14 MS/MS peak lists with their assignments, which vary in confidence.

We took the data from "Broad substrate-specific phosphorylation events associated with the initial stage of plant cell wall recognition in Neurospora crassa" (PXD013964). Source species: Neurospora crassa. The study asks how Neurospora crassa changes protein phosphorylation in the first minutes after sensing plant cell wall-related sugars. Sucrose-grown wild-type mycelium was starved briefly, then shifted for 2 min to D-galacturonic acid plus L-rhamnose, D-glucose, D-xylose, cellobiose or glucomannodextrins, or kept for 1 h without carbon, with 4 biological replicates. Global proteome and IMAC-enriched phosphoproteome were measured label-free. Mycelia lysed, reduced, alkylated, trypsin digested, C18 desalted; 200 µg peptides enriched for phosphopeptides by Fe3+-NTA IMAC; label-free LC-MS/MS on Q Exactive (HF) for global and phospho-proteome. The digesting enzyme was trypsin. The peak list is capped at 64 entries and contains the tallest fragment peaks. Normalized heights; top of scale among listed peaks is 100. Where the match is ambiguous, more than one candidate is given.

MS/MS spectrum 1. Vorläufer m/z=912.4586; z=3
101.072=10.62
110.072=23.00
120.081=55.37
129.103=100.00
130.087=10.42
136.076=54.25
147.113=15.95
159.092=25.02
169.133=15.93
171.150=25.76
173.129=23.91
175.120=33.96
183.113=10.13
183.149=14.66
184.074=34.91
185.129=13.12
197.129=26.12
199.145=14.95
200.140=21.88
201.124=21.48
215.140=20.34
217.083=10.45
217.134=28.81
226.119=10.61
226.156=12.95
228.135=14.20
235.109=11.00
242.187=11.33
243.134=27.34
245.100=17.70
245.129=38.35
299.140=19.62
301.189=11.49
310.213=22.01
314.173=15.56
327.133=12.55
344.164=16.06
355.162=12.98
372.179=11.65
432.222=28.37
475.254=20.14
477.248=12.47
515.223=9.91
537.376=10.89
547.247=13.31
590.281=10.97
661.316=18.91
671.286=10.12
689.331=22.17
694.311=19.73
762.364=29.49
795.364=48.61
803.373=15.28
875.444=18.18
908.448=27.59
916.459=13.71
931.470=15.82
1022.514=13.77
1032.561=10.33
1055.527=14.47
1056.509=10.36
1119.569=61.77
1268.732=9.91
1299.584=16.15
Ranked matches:
#1 KVPVLPM[Oxidation]VPAGC[Carbamidomethyl]GLDEFITFDQER with an M+1 precursor 0.90
Bonds covered: 9 of 23
Species: Neurospora crassa
Fragment ions: {"Imm-F": 120.081, "y6": 795.364, "y1": 175.120, "y3": 432.222, "y7": 908.448, "y5": 694.311, "y10": 1299.584, "y8": 1055.527, "y4": 547.247, "b5": 537.376, "Imm-Q": 101.072}

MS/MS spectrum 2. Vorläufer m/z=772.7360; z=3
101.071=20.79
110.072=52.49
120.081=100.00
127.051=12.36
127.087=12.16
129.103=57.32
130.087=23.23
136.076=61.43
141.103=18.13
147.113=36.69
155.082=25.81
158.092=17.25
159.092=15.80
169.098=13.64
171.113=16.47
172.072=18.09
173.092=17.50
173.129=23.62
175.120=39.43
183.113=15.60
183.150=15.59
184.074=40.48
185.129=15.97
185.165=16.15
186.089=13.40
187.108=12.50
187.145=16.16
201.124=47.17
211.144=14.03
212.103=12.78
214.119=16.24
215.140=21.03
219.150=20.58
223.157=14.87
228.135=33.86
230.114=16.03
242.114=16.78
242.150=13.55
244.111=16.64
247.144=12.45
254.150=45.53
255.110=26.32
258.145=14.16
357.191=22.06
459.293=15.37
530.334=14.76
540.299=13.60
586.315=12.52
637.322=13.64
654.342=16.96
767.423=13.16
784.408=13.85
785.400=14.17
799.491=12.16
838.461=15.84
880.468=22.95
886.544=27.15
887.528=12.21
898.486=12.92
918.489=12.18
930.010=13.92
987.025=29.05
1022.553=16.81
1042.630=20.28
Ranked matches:
#1 GNTANVIRYFP[Oxidation]TQALNFAFR 0.65
Fragment ions: {"Imm-F": 120.081, "Imm-Y": 136.076, "y1": 175.120, "y16 2+": 987.025, "b3-H2O": 255.110, "y14 2+": 880.468, "Imm-Q": 101.071, "b2": 172.072, "y1-NH3": 158.092, "y5": 654.342, "y17 2+": 1022.553, "y7": 838.461, "y15 2+": 930.010, "y5-NH3": 637.322, "y4": 540.299, "y6": 767.423}

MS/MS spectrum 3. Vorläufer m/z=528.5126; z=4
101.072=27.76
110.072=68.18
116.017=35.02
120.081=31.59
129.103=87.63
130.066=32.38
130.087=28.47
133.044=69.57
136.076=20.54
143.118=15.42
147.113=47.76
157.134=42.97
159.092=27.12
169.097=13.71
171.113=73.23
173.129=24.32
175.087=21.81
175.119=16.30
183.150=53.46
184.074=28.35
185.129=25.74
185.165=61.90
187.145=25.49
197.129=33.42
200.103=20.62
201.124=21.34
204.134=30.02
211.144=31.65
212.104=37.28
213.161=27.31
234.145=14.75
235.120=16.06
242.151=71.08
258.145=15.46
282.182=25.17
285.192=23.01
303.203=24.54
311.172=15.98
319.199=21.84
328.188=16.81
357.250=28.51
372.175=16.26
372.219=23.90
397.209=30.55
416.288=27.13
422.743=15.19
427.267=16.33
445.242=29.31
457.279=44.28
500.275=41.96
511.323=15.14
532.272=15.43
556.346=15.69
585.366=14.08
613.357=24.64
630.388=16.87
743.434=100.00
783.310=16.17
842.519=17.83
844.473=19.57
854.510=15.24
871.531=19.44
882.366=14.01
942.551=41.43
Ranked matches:
#1 KLE[Methyl]DLC[Carbamidomethyl]PSTHNMDVPNVK 0.25
#2 KLED[Methyl]LC[Carbamidomethyl]PSTHNMDVPNVK 0.10
#3 K[Methyl]LEDLC[Carbamidomethyl]PSTHNMDVPNVK 0.05
Fragment ions (best match): {"y1-H2O": 129.103, "Imm-C(cam)": 133.044, "Imm-H": 110.072, "y1": 147.113, "y4": 457.279, "b4": 500.275, "a3": 357.250, "y1-NH3": 130.087, "b5": 613.357, "y5": 556.346, "a5": 585.366}

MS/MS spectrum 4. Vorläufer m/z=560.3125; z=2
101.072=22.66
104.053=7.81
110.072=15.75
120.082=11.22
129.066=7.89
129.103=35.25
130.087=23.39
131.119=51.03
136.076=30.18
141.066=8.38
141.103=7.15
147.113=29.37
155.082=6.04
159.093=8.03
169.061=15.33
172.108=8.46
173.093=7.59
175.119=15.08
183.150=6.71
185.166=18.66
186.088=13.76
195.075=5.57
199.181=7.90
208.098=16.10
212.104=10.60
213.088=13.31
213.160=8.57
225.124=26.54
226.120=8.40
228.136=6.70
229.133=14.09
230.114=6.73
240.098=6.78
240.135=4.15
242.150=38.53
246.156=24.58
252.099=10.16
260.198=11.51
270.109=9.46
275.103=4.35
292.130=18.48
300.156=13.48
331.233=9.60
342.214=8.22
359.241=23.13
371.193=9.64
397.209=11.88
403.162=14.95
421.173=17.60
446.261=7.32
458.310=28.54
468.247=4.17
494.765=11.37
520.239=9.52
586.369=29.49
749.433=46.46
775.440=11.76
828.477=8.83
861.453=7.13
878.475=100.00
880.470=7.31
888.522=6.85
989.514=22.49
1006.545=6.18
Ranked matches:
#1 LQEYQVIGR[Methyl] 0.75
Fragment ions: {"y7": 878.475, "y6": 749.433, "b2": 242.150, "Imm-Y": 136.076, "y5": 586.369, "y4": 458.310, "b2-NH3": 225.124, "y2": 246.156, "y3": 359.241, "Imm-Q": 101.072, "y8-NH3": 989.514, "int VI-CO": 185.166, "int YQ": 292.130, "int QEY": 421.173, "int QEY-H2O": 403.162, "y2-NH3": 229.133, "y8-H2O 2+": 494.765, "b3": 371.193, "int EYQV": 520.239, "int VI": 213.160, "y1-NH3": 172.108, "y3-NH3": 342.214, "y7-NH3": 861.453, "int QV": 228.136}

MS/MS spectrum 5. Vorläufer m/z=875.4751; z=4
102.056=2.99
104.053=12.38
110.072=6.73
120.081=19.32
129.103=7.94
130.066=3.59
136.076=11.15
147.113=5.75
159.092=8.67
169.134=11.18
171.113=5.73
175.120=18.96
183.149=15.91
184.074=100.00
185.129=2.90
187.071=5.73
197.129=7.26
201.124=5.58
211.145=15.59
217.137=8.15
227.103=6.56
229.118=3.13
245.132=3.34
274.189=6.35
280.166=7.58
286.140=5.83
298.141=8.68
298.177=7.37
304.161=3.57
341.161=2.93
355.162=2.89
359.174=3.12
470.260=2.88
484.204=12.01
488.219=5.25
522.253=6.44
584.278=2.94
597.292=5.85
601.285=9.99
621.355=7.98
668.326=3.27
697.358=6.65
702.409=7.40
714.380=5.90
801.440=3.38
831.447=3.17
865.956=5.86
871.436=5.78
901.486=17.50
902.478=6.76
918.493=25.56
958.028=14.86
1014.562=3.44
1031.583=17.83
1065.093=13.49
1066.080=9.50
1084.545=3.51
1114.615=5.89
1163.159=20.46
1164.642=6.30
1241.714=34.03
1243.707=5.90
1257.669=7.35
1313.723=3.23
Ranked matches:
#1 WTAVNALDLGMPVTLIAEAVLARC[Carbamidomethyl]LSGIKEER with an M+2 precursor 0.90
Bonds covered: 12 of 31
Species: Neurospora crassa
Fragment ions: {"y21 2+": 1163.159, "y1": 175.120, "y16 2+": 901.486, "y17 2+": 958.028, "y19 2+": 1065.093, "Imm-M": 104.053, "Imm-W": 159.092, "int PVT-H2O": 280.166, "int PVT": 298.177, "y6-NH3": 714.380, "y20 2+": 1114.615, "y15 2+": 865.956, "int DLG": 286.140, "b8": 871.436, "y2": 304.161, "y18 2+": 1014.562, "y14 2+": 801.440, "y24 2+": 1313.723, "b3": 359.174, "Imm-E": 102.056, "b3-H2O": 341.161}

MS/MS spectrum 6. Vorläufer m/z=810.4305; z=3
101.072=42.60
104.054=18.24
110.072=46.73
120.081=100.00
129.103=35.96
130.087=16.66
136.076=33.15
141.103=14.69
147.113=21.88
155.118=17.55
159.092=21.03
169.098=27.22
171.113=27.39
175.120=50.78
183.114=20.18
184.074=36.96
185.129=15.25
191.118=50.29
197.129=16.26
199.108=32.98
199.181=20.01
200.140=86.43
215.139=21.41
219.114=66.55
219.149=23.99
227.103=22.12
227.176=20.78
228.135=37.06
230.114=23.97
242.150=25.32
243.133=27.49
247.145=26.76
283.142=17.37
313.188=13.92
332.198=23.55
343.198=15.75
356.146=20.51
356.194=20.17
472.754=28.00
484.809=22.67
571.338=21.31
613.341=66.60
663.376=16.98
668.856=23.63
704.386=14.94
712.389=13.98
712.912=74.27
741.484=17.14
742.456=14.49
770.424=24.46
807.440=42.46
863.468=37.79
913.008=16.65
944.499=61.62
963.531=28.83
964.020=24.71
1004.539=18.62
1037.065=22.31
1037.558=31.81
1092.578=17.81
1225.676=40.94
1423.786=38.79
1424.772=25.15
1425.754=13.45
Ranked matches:
#1 NIQFTVWDVGGQDKIRPLWR with an M+1 precursor 0.98
Bonds covered: 11 of 19
Species: Neurospora crassa
Fragment ions: {"Imm-F": 120.081, "a2": 200.140, "y12 2+": 712.912, "y1": 175.120, "Imm-Q": 101.072, "y14 2+": 863.468, "b2": 228.135, "y17 2+ M+1": 1037.558, "y16 2+": 963.531, "y13 2+": 770.424, "y7 2+": 484.809, "y17 2+": 1037.065, "y4": 571.338, "Imm-W": 159.092, "b3": 356.194, "y18-NH3 2+": 1092.578, "y11 2+": 663.376, "y15 2+": 913.008}

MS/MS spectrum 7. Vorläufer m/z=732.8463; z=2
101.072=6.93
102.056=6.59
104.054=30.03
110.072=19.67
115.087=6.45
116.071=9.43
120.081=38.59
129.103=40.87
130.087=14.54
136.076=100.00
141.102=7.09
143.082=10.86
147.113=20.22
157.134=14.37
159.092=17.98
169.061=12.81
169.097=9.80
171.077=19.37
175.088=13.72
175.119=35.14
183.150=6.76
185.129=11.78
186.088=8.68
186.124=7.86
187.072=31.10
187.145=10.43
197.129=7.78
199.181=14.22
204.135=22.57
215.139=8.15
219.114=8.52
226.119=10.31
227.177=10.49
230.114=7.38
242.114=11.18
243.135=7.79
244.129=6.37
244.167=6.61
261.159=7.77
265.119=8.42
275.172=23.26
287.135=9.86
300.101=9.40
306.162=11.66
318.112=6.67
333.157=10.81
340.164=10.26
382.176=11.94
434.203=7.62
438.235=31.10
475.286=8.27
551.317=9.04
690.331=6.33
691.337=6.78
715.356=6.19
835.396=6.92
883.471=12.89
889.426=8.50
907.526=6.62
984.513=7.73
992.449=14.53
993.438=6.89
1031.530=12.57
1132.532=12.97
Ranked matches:
#1 EGMYTGQFIYAGK 0.99
Error: +1.7 ppm
Bonds covered: 9 of 12
Species: Neurospora crassa
Fragment ions: {"Imm-Y": 136.076, "y1-H2O": 129.103, "Imm-F": 120.081, "b2": 187.072, "y4": 438.235, "Imm-M": 104.054, "y3": 275.172, "y2": 204.135, "y1": 147.113, "y1-NH3": 130.087, "y8": 883.471, "b2-H2O": 169.061, "int GQF": 333.157, "int TGQ": 287.135, "b3-H2O": 300.101, "y5": 551.317, "int GQ": 186.088, "int YT": 265.119, "y2-H2O": 186.124, "int FI": 261.159, "y9": 984.513, "int TGQF": 434.203, "Imm-Q": 101.072, "b3": 318.112, "a1": 102.056}

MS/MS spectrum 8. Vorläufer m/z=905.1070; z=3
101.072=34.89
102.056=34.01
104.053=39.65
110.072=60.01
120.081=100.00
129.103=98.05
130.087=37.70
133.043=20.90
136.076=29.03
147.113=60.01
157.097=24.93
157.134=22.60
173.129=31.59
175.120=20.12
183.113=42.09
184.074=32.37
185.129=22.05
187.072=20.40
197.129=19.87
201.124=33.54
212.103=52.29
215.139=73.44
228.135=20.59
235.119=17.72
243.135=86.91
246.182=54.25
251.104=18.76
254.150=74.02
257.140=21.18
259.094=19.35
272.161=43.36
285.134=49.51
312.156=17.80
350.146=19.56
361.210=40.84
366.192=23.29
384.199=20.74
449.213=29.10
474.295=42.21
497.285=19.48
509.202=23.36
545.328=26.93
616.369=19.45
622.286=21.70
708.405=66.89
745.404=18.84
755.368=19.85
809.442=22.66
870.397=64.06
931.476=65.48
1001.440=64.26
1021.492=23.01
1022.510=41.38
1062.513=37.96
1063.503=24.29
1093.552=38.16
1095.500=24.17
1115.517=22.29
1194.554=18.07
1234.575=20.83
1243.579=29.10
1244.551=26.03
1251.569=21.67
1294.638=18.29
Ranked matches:
#1 HFVLEEDMLEVDC[Carbamidomethyl]TALTPHDVLK with an M+2 precursor 0.99
Bonds covered: 11 of 22
Species: Neurospora crassa
Fragment ions: {"Imm-F": 120.081, "y1-H2O": 129.103, "y6": 708.405, "b8": 1001.440, "b7": 870.397, "Imm-H": 110.072, "y1": 147.113, "b2": 285.134, "y4": 474.295, "Imm-M": 104.053, "y1-NH3": 130.087, "Imm-E": 102.056, "int PHDV": 449.213, "b10": 1243.579, "b3-H2O": 366.192, "y7": 809.442, "b10 2+": 622.286, "a2": 257.140, "Imm-C(cam)": 133.043, "b3": 384.199, "b6": 755.368, "int PHD": 350.146, "b4": 497.285}

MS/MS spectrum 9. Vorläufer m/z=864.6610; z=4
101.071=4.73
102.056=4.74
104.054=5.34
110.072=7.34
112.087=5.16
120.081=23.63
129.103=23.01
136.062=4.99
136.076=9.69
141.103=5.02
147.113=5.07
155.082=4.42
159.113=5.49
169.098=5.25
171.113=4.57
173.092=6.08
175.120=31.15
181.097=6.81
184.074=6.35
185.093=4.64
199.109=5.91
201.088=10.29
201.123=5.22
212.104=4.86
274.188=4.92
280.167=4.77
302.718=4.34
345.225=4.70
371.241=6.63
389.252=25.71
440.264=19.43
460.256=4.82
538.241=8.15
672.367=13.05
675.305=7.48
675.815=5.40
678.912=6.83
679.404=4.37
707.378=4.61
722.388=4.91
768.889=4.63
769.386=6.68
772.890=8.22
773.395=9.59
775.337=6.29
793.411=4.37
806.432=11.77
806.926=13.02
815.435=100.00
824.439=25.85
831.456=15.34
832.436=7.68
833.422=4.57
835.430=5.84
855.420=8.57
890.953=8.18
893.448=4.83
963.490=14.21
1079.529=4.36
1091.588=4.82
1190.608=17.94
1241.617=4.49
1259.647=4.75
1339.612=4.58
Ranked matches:
#1 AEISDVGNAVTDGADC[Carbamidomethyl]VMLSGETAKGAYPTEAVR with an M+1 precursor 0.85
Bonds covered: 10 of 33
Species: Neurospora crassa
Fragment ions: {"y1": 175.120, "y9": 963.490, "y6": 672.367, "b2": 201.088, "Imm-Y": 136.076, "y17 2+": 890.953, "y15 2+ M+1": 769.386, "a2": 173.092, "y7": 835.430, "Imm-M": 104.054, "Imm-R-NH3": 112.087, "y2": 274.188, "y10": 1091.588, "Imm-E": 102.056, "y3": 345.225, "y15 2+": 768.889}

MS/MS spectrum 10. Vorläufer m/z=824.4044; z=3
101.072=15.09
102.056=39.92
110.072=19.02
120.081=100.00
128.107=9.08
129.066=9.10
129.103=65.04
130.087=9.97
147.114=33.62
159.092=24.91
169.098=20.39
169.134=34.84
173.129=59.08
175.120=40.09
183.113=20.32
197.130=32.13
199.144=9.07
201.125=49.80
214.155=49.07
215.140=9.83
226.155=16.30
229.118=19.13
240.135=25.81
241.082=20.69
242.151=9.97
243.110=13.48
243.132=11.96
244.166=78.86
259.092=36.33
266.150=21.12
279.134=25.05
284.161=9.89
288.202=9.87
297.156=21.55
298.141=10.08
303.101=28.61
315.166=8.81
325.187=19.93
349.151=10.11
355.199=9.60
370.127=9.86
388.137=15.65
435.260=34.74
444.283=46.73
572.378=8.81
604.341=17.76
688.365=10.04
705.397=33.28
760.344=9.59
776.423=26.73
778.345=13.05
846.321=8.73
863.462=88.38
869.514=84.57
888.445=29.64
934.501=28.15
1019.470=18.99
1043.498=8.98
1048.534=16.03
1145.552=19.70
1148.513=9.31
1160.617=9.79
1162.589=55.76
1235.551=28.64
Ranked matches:
#1 LSEEEEEVVEEEAVPAEKPLSK with an M+1 precursor 0.90
Bonds covered: 5 of 21
Species: Neurospora crassa
Fragment ions: {"y8": 869.514, "y1-H2O": 129.103, "a2": 173.129, "b2": 201.125, "y4": 444.283, "Imm-E": 102.056, "y8 2+": 435.260, "y1": 147.114, "b2-H2O": 183.113, "int EEE": 388.137, "int PAE": 298.141, "y1-NH3": 130.087, "int EEE-H2O": 370.127, "int EKP": 355.199, "y5": 572.378}

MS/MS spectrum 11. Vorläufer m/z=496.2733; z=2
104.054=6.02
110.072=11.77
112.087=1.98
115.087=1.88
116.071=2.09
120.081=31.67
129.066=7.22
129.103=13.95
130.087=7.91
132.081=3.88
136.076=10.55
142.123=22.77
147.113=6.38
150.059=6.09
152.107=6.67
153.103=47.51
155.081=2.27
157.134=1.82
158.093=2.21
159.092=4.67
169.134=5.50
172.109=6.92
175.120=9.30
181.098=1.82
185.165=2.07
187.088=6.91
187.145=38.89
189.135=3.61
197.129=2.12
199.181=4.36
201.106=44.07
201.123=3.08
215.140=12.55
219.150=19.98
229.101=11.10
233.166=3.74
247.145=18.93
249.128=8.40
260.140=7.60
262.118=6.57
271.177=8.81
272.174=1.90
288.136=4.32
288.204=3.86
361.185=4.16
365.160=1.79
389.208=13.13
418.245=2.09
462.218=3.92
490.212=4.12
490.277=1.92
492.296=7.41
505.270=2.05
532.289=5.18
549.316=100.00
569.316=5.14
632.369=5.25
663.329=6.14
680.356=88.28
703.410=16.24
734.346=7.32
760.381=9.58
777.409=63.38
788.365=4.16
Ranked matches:
#1 ITPMGGFVR[Methyl] 0.85
Error: -0.0 ppm
Bonds covered: 6 of 8
Species: Neurospora crassa
Fragment ions: {"y5": 549.316, "y6": 680.356, "y7": 777.409, "int PM-CO": 201.106, "a2": 187.145, "Imm-F": 120.081, "int FV-CO": 219.150, "int FV": 247.145, "y7 2+": 389.208, "b2": 215.140, "int PM": 229.101, "y7-NH3": 760.381, "y2-NH3": 271.177, "y4": 492.296, "y1-NH3": 172.109, "int GGF": 262.118, "y6-NH3": 663.329, "Imm-M": 104.054, "y5-NH3": 532.289, "int GGFV": 361.185, "int PMGGF": 490.212, "y2": 288.204, "y1": 189.135, "b2-H2O": 197.129, "y3-NH3": 418.245}

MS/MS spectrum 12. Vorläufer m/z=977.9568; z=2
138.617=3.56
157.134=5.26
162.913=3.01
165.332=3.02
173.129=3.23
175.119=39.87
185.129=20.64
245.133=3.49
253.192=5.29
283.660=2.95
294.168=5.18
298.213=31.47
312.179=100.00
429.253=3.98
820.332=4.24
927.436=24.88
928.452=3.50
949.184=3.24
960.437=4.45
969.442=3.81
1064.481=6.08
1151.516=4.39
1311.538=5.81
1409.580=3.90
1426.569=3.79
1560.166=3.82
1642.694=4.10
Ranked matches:
#1 LAIMVDC[Carbamidomethyl]SHGNSNKDHR with an M+1 precursor 0.99
Bonds covered: 10 of 16
Species: Neurospora crassa
Fragment ions: {"y2": 312.179, "y1": 175.119, "b3": 298.213, "y8": 927.436, "b2": 185.129, "y9": 1064.481, "y11": 1311.538, "a2": 157.134, "y2-H2O": 294.168, "y10": 1151.516, "y14-NH3 2+": 820.332, "b4": 429.253, "y12-NH3": 1409.580, "y12": 1426.569, "int IM": 245.133}

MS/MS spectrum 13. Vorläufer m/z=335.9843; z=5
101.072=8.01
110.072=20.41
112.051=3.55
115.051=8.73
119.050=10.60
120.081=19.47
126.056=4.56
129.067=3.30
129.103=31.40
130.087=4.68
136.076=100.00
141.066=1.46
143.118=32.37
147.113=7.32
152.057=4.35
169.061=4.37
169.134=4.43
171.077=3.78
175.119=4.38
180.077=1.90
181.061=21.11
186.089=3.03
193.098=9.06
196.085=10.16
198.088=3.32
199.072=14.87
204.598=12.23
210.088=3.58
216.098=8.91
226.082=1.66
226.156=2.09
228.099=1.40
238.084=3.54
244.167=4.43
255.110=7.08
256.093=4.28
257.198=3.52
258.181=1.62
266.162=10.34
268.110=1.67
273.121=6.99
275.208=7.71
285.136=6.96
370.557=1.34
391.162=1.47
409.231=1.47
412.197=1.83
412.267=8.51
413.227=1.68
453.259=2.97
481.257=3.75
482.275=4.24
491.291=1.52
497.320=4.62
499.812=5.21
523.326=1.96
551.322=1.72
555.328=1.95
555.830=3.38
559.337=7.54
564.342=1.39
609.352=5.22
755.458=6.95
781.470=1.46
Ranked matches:
#1 QSGYGGQTK[Methyl]PVFHKK 0.85
Error: +0.6 ppm
Bonds covered: 8 of 14
Species: Neurospora crassa
Fragment ions: {"Imm-Y": 136.076, "y1-H2O": 129.103, "Imm-H": 110.072, "Imm-F": 120.081, "b2-NH3": 199.072, "int HK": 266.162, "b2": 216.098, "int GG": 115.051, "y3": 412.267, "a1": 101.072, "y2": 275.208, "y4": 559.337, "y1": 147.113, "b3-H2O": 255.110, "b3": 273.121, "int FH": 285.136, "y6": 755.458, "int PVFHK": 609.352, "y8 2+": 499.812, "y1-NH3": 130.087, "int TK[Methyl]": 244.167, "b3-NH3": 256.093, "int PVFH": 481.257, "y2-H2O": 257.198, "b2-H2O": 198.088, "int GQ": 186.089, "int TK[Methyl]-H2O": 226.156, "y9-NH3 2+": 555.328, "int FHK": 413.227, "y2-NH3": 258.181}

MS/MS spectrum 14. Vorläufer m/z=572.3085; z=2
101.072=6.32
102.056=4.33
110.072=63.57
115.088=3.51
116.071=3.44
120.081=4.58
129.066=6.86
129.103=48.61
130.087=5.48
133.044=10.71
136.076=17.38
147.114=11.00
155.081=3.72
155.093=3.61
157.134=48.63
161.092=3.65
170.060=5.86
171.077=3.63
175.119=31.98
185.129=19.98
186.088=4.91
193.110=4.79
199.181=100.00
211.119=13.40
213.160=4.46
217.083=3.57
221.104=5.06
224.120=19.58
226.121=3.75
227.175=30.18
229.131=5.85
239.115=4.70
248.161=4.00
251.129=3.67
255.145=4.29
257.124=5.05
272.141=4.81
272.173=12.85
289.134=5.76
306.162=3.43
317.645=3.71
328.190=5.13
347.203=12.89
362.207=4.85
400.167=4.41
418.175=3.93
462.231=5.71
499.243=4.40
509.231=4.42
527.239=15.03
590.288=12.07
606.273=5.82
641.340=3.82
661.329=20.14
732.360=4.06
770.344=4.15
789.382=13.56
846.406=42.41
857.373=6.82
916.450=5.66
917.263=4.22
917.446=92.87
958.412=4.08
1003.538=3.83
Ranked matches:
#1 LIAGGAAQN[Deamidated]TAR 0.98
Error: -1.7 ppm
Bonds covered: 9 of 11
Species: Neurospora crassa
Fragment ions: {"a2": 199.181, "y10": 917.446, "int IA-CO": 157.134, "y9": 846.406, "y1": 175.119, "b2": 227.175, "y6": 661.329, "int IA": 185.129, "y8": 789.382, "y3": 347.203, "y5": 590.288, "int AG": 129.066, "Imm-Q": 101.072, "y2-NH3": 229.131, "y4": 462.231, "int AGGA": 257.124, "int AGG": 186.088, "y7": 732.360, "int N[Deamidated]T": 217.083}